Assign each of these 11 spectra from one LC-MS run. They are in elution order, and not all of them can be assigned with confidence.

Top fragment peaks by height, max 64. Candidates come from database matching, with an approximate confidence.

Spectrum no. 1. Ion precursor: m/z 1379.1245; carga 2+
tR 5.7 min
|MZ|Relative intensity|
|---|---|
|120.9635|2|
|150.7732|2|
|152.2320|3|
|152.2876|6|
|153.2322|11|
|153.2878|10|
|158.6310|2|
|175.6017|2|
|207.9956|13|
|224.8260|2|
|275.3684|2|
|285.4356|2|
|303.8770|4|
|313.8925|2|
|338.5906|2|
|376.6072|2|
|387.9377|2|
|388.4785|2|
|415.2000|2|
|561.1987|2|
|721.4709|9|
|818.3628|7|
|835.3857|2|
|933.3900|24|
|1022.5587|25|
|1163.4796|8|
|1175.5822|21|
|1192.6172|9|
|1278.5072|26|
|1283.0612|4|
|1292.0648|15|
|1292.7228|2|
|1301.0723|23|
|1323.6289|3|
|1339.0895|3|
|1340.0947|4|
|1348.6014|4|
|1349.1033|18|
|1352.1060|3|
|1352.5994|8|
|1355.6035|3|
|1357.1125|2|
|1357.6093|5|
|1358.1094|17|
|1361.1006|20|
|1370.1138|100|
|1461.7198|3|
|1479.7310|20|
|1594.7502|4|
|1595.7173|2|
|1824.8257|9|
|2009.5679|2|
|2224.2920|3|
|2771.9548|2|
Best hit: GHRGHGSEDTEDSAEHRHHLPSH[+15.9949]R
Confidence: outside chance, 15%
Other candidates: GHRGHGSEDTEDSAEHRHHLP[+15.9949]SHR [outside chance, 15%]
The site of the modification is ambiguous.
Marked peaks, taking the likeliest candidate: precursor-H2O^2 = 1370.1138 | b12 = 1278.5072 | b9 = 933.3900 | y9-NH3 = 1175.5822 | y12 = 1479.7310 | b23^2 = 1292.0648 | y9 = 1192.6172 | b11 = 1163.4796 | b8 = 818.3628 | y13 = 1594.7502 | b23-H2O^2 = 1283.0612 | y12-H2O = 1461.7198 | y3 = 415.2000

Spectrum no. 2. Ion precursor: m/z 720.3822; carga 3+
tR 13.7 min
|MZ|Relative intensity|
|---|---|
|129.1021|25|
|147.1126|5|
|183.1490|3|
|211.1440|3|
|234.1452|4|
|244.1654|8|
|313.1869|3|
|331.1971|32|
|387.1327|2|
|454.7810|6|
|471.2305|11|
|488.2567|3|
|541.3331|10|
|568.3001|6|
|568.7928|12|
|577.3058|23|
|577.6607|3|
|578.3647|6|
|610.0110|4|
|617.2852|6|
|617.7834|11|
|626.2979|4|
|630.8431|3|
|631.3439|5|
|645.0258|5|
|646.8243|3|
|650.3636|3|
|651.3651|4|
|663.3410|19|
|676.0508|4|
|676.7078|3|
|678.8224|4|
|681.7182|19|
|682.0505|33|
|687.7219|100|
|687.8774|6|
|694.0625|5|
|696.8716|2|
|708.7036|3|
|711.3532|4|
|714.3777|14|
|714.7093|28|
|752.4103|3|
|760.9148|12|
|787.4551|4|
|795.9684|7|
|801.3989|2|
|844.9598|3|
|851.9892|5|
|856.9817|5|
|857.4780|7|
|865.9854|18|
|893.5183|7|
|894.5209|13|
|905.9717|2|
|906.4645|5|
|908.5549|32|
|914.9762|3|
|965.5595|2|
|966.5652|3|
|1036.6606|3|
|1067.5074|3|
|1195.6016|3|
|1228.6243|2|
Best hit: QRADS[+79.9663]RESLKPAAKPLPSK
Confidence: uncertain, 50%
Other candidates: QRADSRES[+79.9663]LKPAAKPLPSK [uncertain, 40%]
The site of the modification is ambiguous.
Marked peaks, taking the likeliest candidate: precursor-H3PO4^3 = 687.7219 | y9 = 908.5549 | y3 = 331.1971 | precursor-NH3^3 = 714.7093 | y1-H2O = 129.1021 | b10-H3PO4^2 = 577.3058 | b16-H3PO4^2 = 865.9854 | precursor-H2O^3 = 714.3777 | b14-H3PO4^2 = 760.9148 | b4 = 471.2305 | b10-NH3^2 = 617.7834 | y5 = 541.3331 | y15-H3PO4^2 = 795.9684 | y9^2 = 454.7810 | internal-PAAKPL = 578.3647 | b10-H2O^2 = 617.2852 | y1 = 147.1126 | b16-NH3^2 = 906.4645 | y2 = 234.1452 | b10^2 = 626.2979 | y3-H2O = 313.1869 | y15^2 = 844.9598 | internal-PL-CO = 183.1490 | b16^2 = 914.9762 | internal-PL = 211.1440 | b14-NH3^2 = 801.3989 | b13-H3PO4^2 = 696.8716 | b16-H2O^2 = 905.9717

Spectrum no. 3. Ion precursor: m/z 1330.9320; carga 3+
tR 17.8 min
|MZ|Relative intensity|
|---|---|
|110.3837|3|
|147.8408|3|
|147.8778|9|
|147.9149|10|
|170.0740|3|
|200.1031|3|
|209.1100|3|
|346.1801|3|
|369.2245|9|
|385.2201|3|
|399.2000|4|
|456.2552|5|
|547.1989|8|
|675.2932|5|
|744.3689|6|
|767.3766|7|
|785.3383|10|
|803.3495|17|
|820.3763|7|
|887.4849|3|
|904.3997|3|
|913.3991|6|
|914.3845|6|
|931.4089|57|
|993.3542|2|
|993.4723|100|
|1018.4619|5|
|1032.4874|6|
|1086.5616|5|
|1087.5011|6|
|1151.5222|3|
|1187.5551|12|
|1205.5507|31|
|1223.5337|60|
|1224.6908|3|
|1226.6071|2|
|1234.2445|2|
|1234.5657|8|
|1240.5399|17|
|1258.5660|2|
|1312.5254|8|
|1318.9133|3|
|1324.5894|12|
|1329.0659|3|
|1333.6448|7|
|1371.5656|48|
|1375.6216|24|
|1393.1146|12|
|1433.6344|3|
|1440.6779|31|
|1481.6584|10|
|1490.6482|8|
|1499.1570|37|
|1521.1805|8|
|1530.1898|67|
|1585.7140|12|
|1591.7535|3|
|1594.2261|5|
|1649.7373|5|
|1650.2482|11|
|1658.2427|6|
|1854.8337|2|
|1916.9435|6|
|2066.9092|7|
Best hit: SSDEQKQQPPN[+0.9840]SFSQQHSETQGAEKPDPESSHSPPR selected as M+1
Confidence: probable, 90%
Other candidates: none found
Marked peaks: y9 = 993.4723 | y28^2 = 1530.1898 | b8 = 931.4089 | b27^2 = 1499.1570 | y11 = 1205.5507 | y25^2 = 1375.6216 | b11 = 1240.5399 | b7 = 803.3495 | y29-NH3^2 = 1585.7140 | b25^2 = 1393.1146 | precursor-H2O^3 = 1324.5894 | y30-NH3^2 isotope = 1650.2482 | b7-H2O = 785.3383 | y27^2 = 1481.6584 | y3 = 369.2245 | b5 = 547.1989 | b27-NH3^2 = 1490.6482 | y28-H2O^2 = 1521.1805 | y7 = 767.3766 | y12 = 1333.6448 | b8-NH3 = 914.3845 | b8-H2O = 913.3991 | y30^2 = 1658.2427 | y30-NH3^2 = 1649.7373 | y19^2 = 1018.4619 | y4 = 456.2552 | y29^2 = 1594.2261 | b6 = 675.2932 | b24^2 = 1329.0659 | internal-QKQ = 385.2201 | y23^2 = 1258.5660

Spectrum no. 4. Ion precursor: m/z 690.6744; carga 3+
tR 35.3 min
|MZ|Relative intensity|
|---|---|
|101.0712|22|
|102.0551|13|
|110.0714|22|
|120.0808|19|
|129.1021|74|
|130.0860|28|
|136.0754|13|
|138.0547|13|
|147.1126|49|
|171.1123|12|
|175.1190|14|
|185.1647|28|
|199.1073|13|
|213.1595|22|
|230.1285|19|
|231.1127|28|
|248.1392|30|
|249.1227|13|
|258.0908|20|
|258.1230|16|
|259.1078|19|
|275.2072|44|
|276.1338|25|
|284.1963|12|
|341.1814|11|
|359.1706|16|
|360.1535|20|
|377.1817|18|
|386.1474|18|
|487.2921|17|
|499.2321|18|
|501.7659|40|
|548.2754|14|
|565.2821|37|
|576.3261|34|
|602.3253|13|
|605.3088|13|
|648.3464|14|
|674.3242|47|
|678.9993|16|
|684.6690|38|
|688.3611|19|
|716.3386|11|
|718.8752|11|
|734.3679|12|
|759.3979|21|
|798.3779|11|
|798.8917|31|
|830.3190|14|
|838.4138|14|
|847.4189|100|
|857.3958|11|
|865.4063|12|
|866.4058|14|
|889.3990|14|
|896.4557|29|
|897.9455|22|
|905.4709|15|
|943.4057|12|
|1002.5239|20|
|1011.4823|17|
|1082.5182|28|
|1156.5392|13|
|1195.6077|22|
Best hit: QFTPC[+57.0215]QLLADHANSPN[+0.9840]KK
Confidence: secure, 98%
Other candidates: none found
Marked peaks: y15^2 = 847.4189 | y1-H2O = 129.1021 | y1 = 147.1126 | y2 = 275.2072 | precursor-H2O^3 = 684.6690 | y15^3 = 565.2821 | y14^2 = 798.8917 | a2 = 248.1392 | y8 = 896.4557 | y1-NH3 = 130.0860 | internal-FT-H2O = 231.1127 | y10 = 1082.5182 | b2 = 276.1338 | y16^2 = 897.9455 | a1 = 101.0712 | y11 = 1195.6077 | imm H = 110.0714 | y7 = 759.3979 | b3-NH3 = 360.1535 | internal-PC[+57.0215] = 258.0908 | imm F = 120.0808 | b2-NH3 = 259.1078 | y6 = 688.3611 | internal-PC[+57.0215]QL = 499.2321 | internal-PC[+57.0215]Q = 386.1474 | b3 = 377.1817 | y9 = 1011.4823 | b3-H2O = 359.1706 | b2-H2O = 258.1230 | b16-H2O^2 = 889.3990 | y15-H2O^2 = 838.4138 | internal-FT = 249.1227 | b10-H2O = 1156.5392 | internal-TP = 199.1073 | internal-TP-CO = 171.1123 | y13^2 = 718.8752 | b7-H2O = 857.3958 | internal-PN[+0.9840]K = 341.1814

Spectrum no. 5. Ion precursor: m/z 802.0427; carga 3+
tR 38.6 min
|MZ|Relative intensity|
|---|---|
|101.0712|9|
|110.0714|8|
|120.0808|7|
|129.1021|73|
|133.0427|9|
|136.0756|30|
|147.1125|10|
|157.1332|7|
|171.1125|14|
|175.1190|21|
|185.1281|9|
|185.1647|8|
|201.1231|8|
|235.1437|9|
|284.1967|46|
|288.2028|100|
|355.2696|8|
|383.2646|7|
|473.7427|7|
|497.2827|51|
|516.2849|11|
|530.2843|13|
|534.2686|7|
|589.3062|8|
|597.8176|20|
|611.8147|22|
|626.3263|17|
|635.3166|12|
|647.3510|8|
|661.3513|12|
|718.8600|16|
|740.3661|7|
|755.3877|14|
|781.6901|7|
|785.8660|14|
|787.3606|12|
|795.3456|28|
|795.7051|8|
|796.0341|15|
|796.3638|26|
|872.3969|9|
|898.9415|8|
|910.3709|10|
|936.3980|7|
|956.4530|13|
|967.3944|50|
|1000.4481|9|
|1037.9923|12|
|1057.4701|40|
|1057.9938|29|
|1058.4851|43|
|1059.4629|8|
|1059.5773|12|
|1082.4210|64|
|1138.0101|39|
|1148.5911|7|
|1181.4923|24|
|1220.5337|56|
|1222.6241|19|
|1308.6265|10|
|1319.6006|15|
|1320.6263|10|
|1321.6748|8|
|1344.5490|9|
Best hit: KC[+57.0215]SVIRDSLYVDGDC[+57.0215]TMDIR selected as M+1
Confidence: secure, 99%
Other candidates: none found
Marked peaks: y2 = 288.2028 | y9 = 1082.4210 | y8 = 967.3944 | y19^2 = 1138.0101 | imm Y = 136.0756 | y18^2 = 1057.9938 | y6 = 795.3456 | b14-NH3^2 = 796.3638 | y10 = 1181.4923 | b10^2 = 611.8147 | y1 = 175.1190 | b10 = 1222.6241 | b12^2 = 718.8600 | precursor-NH3^3 = 796.0341 | b9^2 = 530.2843 | y5 = 635.3166 | b11^2 = 661.3513 | y7 = 910.3709 | imm C(cam) = 133.0427 | y11 = 1344.5490 | internal-SL = 201.1231 | b11 = 1321.6748 | precursor-H2O^3 = 795.7051 | y4 = 534.2686 | b8^2 = 473.7427

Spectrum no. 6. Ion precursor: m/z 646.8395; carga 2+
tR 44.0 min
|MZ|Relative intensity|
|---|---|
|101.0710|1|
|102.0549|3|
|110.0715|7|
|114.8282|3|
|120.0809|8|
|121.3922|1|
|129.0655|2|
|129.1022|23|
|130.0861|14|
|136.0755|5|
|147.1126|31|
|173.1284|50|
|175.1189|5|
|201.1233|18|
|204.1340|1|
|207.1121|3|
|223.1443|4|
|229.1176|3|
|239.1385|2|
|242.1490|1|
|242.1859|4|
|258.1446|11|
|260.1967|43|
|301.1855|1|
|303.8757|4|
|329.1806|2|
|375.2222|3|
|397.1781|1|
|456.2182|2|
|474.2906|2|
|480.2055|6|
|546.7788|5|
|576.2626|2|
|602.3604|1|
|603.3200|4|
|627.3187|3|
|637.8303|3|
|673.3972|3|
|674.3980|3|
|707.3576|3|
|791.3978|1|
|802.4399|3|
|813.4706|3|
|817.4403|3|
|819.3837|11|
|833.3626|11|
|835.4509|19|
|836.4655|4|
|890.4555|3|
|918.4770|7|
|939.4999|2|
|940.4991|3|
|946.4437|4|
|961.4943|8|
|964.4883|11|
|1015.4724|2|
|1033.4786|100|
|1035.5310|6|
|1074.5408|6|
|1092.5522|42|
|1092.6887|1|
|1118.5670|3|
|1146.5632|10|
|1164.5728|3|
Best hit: SLGAEPLEVDLK and a sodium ion in place of a proton (+21.982 Da), position not fixed by the fragments
Confidence: probable, 90%
Other candidates: none found
Marked peaks: b10 = 1033.4786 | a2 = 173.1284 | y2 = 260.1967 | y10 = 1092.5522 | y1 = 147.1126 | y1-H2O = 129.1022 | y7 = 835.4509 | b2 = 201.1233 | y1-NH3 = 130.0861 | b8 = 819.3837 | b3 = 258.1446 | y8 = 964.4883 | b11 = 1146.5632 | y9 = 1035.5310 | y10-H2O = 1074.5408 | y10^2 = 546.7788 | y2-H2O = 242.1859 | y11^2 = 603.3200 | imm E = 102.0549 | precursor-H2O^2 = 637.8303 | y3 = 375.2222 | a11 = 1118.5670 | y7-H2O = 817.4403 | internal-DL = 229.1176 | internal-GA = 129.0655 | y4 = 474.2906 | b4 = 329.1806 | internal-PLE[+21.9819]VD = 576.2626 | b10-H2O = 1015.4724 | a4 = 301.1855 | internal-LGA = 242.1490 | internal-GA-CO = 101.0710

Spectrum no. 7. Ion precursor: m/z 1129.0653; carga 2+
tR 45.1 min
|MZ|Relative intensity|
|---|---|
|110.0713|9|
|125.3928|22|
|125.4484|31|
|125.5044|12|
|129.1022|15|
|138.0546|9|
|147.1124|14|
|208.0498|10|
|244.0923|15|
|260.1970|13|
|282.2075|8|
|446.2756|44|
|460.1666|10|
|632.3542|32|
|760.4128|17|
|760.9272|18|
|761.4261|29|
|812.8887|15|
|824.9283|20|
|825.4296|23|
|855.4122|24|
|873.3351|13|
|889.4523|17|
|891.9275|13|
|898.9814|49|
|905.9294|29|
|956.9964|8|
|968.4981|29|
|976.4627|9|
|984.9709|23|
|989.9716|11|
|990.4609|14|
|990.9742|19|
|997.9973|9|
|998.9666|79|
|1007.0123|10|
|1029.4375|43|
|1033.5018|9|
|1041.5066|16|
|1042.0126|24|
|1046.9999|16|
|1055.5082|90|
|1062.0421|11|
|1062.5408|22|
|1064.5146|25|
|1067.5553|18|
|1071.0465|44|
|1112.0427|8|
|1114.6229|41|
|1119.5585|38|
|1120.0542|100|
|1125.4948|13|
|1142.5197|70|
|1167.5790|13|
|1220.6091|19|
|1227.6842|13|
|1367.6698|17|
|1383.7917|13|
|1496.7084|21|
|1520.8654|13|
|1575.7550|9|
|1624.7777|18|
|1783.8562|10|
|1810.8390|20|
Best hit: DQTDFEHRIPKEQWWLK selected as M+1
Confidence: secure, 99%
Other candidates: none found
Marked peaks: precursor-NH3^2 = 1120.0542 | b16^2 = 1055.5082 | b15^2 = 998.9666 | b9 = 1142.5197 | y13^2 = 898.9814 | y16^2 = 1071.0465 | y3 = 446.2756 | b8 = 1029.4375 | precursor-H2O^2 = 1119.5585 | y4 = 632.3542 | y11^2 isotope = 761.4261 | b14^2 = 905.9294 | internal-PKEQWW = 855.4122 | y16-NH3^2 = 1062.5408 | b12 = 1496.7084 | b14 = 1810.8390 | b13 = 1624.7777 | y11^2 = 760.9272 | y5 = 760.4128 | b11 = 1367.6698 | y6 = 889.4523 | b16-NH3^2 = 1046.9999 | b13^2 = 812.8887 | y1-H2O = 129.1022 | b2 = 244.0923 | b15-NH3^2 = 990.4609 | y1 = 147.1124 | b7 = 873.3351 | b9-NH3 = 1125.4948 | y10 = 1383.7917 | y2 = 260.1970 | y9 = 1227.6842 | y16-H2O^2 = 1062.0421 | b4 = 460.1666 | y15^2 = 1007.0123 | imm H = 110.0713

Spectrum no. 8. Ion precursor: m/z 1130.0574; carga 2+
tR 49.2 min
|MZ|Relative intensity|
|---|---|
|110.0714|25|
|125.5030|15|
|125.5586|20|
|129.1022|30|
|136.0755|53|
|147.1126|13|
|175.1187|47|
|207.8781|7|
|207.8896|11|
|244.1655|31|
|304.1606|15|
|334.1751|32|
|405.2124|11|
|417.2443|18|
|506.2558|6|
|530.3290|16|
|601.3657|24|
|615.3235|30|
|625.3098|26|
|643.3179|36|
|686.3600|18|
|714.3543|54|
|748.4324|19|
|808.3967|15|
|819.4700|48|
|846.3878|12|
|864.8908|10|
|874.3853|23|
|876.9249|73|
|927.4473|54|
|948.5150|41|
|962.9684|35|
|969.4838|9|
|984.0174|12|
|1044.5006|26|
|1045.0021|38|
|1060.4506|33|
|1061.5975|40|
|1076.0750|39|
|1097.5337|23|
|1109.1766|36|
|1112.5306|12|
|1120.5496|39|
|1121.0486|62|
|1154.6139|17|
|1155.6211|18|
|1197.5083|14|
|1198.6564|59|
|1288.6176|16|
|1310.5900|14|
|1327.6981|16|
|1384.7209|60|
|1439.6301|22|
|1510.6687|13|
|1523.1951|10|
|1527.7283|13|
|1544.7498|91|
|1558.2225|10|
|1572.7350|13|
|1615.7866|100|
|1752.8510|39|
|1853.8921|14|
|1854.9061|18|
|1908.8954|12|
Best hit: GLYATHAC[+57.0215]GEHLEAFALLER selected as M+1
Confidence: secure, 99%
Other candidates: none found
Marked peaks: y14 = 1615.7866 | y13 = 1544.7498 | y15^2 = 876.9249 | precursor-NH3^2 = 1121.0486 | y12 = 1384.7209 | y10 = 1198.6564 | y16^2 = 927.4473 | b7 = 714.3543 | imm Y = 136.0755 | y7 = 819.4700 | y1 = 175.1187 | y8 = 948.5150 | y9 = 1061.5975 | y15 = 1752.8510 | precursor-H2O^2 = 1120.5496 | y18^2 isotope = 1045.0021 | b6 = 643.3179 | y17^2 = 962.9684 | b10 = 1060.4506 | b3 = 334.1751 | a6 = 615.3235 | y18^2 = 1044.5006 | b6-H2O = 625.3098 | imm H = 110.0714 | y5 = 601.3657 | b8 = 874.3853 | b13 = 1439.6301 | y6 = 748.4324 | y16 isotope = 1854.9061 | a7 = 686.3600 | y3 = 417.2443 | y4 = 530.3290 | y11 = 1327.6981 | y14^2 = 808.3967 | y2 = 304.1606 | b11 = 1197.5083 | y16 = 1853.8921 | b12 = 1310.5900 | y13-NH3 = 1527.7283 | b14 = 1510.6687 | a8 = 846.3878 | b4 = 405.2124 | b16^2 = 864.8908 | b5 = 506.2558

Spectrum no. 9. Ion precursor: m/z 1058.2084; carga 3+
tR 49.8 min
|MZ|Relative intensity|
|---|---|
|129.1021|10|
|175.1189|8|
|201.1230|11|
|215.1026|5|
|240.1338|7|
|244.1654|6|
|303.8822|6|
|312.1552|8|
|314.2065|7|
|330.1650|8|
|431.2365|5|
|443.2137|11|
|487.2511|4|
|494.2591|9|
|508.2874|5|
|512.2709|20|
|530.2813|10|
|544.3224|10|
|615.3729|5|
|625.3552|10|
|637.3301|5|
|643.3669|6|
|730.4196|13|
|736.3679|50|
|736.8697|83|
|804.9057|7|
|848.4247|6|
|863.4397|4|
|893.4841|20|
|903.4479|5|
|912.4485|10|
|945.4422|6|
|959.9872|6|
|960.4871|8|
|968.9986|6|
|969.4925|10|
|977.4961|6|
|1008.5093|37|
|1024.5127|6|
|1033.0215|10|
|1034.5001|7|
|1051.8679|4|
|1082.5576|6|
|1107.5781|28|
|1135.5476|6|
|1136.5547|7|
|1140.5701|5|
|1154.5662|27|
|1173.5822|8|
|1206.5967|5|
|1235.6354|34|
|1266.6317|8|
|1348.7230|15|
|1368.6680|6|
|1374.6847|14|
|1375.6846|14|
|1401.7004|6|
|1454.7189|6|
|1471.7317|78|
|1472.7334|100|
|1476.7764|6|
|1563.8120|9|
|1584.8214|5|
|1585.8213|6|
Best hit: EKIHELMNKEDQLSQLQVDYSVLQQR selected as M+1
Confidence: secure, 99%
Other candidates: none found
Marked peaks: y8 = 1008.5093 | y10 = 1235.6354 | y9 = 1107.5781 | y7 = 893.4841 | y11 = 1348.7230 | y6 = 730.4196 | b17^2 = 1033.0215 | y4 = 544.3224 | b15^2 = 912.4485 | b16^2 isotope = 969.4925 | y13 = 1563.8120 | y1 = 175.1189 | y16^2 = 960.4871 | b13^2 = 804.9057 | b2-H2O = 240.1338 | b16^2 = 968.9986 | b17-NH3^2 = 1024.5127 | b14^2 = 848.4247 | b16-H2O^2 = 959.9872 | b18^2 = 1082.5576 | y12 = 1476.7764 | b4 = 508.2874 | b5 = 637.3301 | y3 = 431.2365 | b15-H2O^2 = 903.4479 | precursor-H2O^3 = 1051.8679 | b7-H2O = 863.4397

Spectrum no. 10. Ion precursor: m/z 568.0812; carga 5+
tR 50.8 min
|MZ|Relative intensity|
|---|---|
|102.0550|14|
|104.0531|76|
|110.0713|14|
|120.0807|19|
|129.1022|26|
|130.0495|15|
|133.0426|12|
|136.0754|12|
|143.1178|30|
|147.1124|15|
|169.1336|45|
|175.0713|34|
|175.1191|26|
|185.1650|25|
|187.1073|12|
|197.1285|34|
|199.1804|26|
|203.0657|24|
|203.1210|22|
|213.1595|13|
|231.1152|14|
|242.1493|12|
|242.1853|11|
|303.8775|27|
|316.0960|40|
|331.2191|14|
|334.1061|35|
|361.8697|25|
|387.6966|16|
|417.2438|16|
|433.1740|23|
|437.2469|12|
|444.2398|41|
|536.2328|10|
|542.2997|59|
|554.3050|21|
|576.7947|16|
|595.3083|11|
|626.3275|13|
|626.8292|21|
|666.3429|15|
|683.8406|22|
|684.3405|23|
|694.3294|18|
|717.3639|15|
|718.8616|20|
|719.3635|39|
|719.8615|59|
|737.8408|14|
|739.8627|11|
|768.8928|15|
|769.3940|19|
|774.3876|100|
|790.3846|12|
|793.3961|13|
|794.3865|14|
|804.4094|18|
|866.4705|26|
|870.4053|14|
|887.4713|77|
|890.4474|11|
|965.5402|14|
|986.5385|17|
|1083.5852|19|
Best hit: DSMVIQWHEPVNNGGSPVIGYHLER selected as M+2
Confidence: probable, 90%
Other candidates: none found
Marked peaks: y6 = 774.3876 | y7 = 887.4713 | imm M = 104.0531 | y9^2 = 542.2997 | internal-PV-CO = 169.1336 | y7^2 = 444.2398 | b3-H2O = 316.0960 | b3 = 334.1061 | a2 = 175.0713 | internal-PV = 197.1285 | y1 = 175.1191 | internal-VI-CO = 185.1650 | y9^3 = 361.8697 | b2 = 203.0657 | b4 = 433.1740 | internal-MV-CO = 203.1210 | y4 = 554.3050 | y9 = 1083.5852 | y8 = 986.5385 | y3 = 417.2438 | y6^2 = 387.6966 | y5 = 717.3639 | imm H = 110.0713 | imm E = 102.0550 | internal-MV = 231.1152 | internal-VI = 213.1595 | internal-IQ = 242.1493 | imm Y = 136.0754

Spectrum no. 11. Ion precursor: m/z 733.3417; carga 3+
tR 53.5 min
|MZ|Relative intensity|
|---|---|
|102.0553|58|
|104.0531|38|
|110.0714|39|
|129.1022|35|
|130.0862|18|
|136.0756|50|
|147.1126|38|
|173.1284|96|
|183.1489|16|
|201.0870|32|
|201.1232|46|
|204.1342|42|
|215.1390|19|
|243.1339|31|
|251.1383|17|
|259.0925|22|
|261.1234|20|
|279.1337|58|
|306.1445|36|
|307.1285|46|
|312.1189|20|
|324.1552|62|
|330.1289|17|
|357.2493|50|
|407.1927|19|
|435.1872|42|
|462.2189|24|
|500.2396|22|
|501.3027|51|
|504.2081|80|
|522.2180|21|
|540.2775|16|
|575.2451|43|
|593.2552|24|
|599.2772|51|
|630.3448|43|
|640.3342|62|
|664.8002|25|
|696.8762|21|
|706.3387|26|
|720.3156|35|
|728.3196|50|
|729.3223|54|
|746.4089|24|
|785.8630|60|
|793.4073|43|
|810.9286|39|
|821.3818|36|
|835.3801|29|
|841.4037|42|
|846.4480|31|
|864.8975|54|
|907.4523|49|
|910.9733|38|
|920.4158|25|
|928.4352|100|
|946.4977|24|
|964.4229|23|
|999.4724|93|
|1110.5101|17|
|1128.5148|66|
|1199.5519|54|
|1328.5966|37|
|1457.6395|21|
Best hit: SELQT[-18.0106]SLEEAEASLEHEEGK
Confidence: uncertain, 50%
Other candidates: SELQTS[-18.0106]LEEAEASLEHEEGK [outside chance, 15%]; S[-18.0106]ELQTSLEEAEASLEHEEGK [outside chance, 15%]; SE[-18.0106]LQTSLEEAEASLEHEEGK [outside chance, 10%]
The site of the modification is ambiguous.
Marked peaks, taking the likeliest candidate: y8 = 928.4352 | y10 = 1128.5148 | y14^2 = 785.8630 | imm E = 102.0553 | y13^2 = 729.3223 | y5 = 599.2772 | y6 = 728.3196 | y2 = 204.1342 | y7 = 841.4037 | imm H = 110.0714 | y1 = 147.1126 | y12 = 1328.5966 | y13-H2O^2 = 720.3156 | y1-H2O = 129.1022 | y12^2 = 664.8002 | y4 = 462.2189 | y9^2 = 500.2396 | y13 = 1457.6395 | internal-EEA-H2O = 312.1189 | y1-NH3 = 130.0862 | y10-H2O = 1110.5101 | internal-EEA = 330.1289

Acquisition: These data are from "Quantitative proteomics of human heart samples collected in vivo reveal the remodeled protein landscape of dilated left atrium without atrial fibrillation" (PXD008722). Source organism: Homo sapiens. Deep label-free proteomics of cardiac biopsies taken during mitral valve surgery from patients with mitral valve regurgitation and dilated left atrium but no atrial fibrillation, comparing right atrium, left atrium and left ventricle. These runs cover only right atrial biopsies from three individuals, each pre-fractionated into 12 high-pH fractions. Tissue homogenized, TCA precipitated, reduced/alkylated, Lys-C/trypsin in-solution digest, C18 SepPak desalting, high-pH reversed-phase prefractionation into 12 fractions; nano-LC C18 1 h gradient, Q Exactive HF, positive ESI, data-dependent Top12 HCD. The sample: material: right atrium biopsy; clinical group: mitral valve regurgitation; fraction: 10. The proteins underwent trypsin digestion. Fragmentation was carried out by HCD.